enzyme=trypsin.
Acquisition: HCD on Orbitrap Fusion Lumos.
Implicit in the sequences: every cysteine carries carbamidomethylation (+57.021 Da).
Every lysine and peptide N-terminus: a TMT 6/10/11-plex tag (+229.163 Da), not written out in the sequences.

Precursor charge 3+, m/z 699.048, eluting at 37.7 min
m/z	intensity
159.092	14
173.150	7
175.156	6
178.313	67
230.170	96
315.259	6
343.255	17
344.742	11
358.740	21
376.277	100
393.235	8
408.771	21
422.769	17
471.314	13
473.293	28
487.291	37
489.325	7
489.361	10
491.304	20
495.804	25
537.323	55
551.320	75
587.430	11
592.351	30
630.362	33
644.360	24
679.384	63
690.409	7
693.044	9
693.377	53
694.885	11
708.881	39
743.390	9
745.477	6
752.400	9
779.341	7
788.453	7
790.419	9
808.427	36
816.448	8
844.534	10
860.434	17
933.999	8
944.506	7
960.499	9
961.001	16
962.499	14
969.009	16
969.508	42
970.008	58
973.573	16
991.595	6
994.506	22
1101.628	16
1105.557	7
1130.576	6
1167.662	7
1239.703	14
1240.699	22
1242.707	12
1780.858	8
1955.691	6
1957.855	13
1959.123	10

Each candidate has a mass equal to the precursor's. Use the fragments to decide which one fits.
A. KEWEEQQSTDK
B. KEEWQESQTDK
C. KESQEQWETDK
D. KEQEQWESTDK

Candidate D. Looking at matched b and y ions, we get 9 for A, 7 for B, 7 for C and 18 for D.

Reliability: near certain, 99%
Fragment matches: {"159.092": "immonium W", "230.170": "whole tag", "358.740": "b(2)++", "376.277": "y(1)", "422.769": "b(3)++", "473.293": "y(2)-H2O", "487.291": "b(4)++", "491.304": "y(2)", "551.320": "b(5)++", "587.430": "b(1)", "592.351": "y(3)", "644.360": "b(6)++", "679.384": "y(4)", "693.044": "parent-H2O+++", "693.377": "parent-NH3+++", "708.881": "b(7)++", "743.390": "b(8)-H2O++", "752.400": "b(8)++", "790.419": "y(5)-H2O", "808.427": "y(5)", "844.534": "b(3)", "860.434": "b(10)++", "973.573": "b(4)", "994.506": "y(6)", "1101.628": "b(5)"}